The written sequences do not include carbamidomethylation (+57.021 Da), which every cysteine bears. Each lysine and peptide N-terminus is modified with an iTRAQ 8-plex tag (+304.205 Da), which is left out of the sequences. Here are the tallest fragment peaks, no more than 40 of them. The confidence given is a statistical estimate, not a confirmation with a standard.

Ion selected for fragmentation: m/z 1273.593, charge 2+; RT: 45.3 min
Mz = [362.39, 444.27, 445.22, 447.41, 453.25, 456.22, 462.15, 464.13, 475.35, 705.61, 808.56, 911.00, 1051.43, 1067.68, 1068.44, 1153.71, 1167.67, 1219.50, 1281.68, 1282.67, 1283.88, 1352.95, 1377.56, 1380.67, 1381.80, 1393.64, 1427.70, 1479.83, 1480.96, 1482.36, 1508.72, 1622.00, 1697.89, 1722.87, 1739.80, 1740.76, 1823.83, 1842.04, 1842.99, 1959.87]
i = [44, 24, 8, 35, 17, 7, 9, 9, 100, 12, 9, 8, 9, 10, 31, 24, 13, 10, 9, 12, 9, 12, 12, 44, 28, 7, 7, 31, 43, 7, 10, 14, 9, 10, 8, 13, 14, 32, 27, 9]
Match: GILGYTEDQVVSCDFNSNSH - 99%
PTMs: only the fixed ones; Monoisotopic mass: 2545.1698 Da; Intensity explained: 63%; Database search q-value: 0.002; Neutral mass: 2545.171 Da; Specificity: one end was not made by the enzyme
Identified fragments: b2+ = 475.35; b10+ = 1380.67; b1+ = 362.39; a2+ = 447.41; b14+ = 1842.04; b11+ = 1479.83; b10+ 13C = 1381.80; b14+ 13C = 1842.99; b8+ = 1153.71; y4+ = 444.27; b14-H2O+ = 1823.83; y6+ = 705.61; y9+ = 1067.68; y13+ = 1508.72; b9+ = 1281.68; b5+ = 808.56; y4+ 13C = 445.22; y12+ = 1393.64

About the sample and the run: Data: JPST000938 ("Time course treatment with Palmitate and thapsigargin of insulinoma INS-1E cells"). Sample organism: Rattus rattus. Experimental condition: material: INS-1E insulinoma cells; strain: INS-1E. Digestion enzyme: trypsin. Precursors were fragmented using CID; instrument: LTQ Orbitrap Velos. Fragment masses are of low resolution, good to about 0.5 m/z.